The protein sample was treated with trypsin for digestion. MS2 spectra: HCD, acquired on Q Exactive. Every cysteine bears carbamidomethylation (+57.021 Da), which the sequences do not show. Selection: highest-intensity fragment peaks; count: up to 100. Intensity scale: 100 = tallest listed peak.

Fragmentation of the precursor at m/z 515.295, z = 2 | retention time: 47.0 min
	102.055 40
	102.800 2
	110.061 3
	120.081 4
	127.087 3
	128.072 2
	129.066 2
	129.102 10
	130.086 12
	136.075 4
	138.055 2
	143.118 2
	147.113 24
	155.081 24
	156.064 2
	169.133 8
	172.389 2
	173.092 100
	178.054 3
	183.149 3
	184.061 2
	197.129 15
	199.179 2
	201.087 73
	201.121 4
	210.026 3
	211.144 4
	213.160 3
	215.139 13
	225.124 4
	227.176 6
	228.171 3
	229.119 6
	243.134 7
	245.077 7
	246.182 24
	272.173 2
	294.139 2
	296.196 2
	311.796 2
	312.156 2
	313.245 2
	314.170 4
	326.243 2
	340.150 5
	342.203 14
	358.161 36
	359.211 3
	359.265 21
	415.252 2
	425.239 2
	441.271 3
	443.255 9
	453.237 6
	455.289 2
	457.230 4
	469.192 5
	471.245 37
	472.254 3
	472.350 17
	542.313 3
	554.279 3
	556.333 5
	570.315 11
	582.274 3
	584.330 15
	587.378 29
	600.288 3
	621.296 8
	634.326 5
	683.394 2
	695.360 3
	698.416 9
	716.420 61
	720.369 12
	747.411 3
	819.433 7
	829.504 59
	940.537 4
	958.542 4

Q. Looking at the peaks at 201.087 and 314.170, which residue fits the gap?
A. The spacing of 113.083 matches leucine or isoleucine (L/I), whose residue mass is 113.084.

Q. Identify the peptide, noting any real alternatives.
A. AEIEDILVK (near certain)

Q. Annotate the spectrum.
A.
- 147.11: y1
- 246.18: y2
- 359.27: y3
- 472.35: y4
- 587.38: y5
- 716.42: y6
- 829.50: y7
- 415.25: y7^2+
- 958.54: y8
- 201.09: b2
- 314.17: b3
- 129.10: y1-H2O
- 130.09: y1-NH3
- 228.17: y2-H2O
- 698.42: y6-H2O
- 940.54: y8-H2O
- 173.09: a2
- 199.18: internal-IL-CO
- 201.12: internal-DI-CO
- 213.16: internal-LV
- 215.14: internal-EI-CO
- 225.12: internal-EI-H2O
- 227.18: internal-IL
- 229.12: internal-DI
- 243.13: internal-EI
- 245.08: internal-ED
- 326.24: internal-ILV
- 340.15: internal-IED-H2O
- 342.20: internal-DIL
- 358.16: internal-IED
- 441.27: internal-DILV
- 471.25: internal-IEDI
- 102.06: immonium E

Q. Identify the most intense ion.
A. That's a2 at m/z 173.092, in other words the first 2 residues (AE), charge 1+, minus CO.

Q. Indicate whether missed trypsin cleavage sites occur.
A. No missed cleavages.

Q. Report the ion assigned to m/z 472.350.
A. The signal at m/z 472.350 corresponds to y4, namely the last 4 residues (ILVK), charge 1+.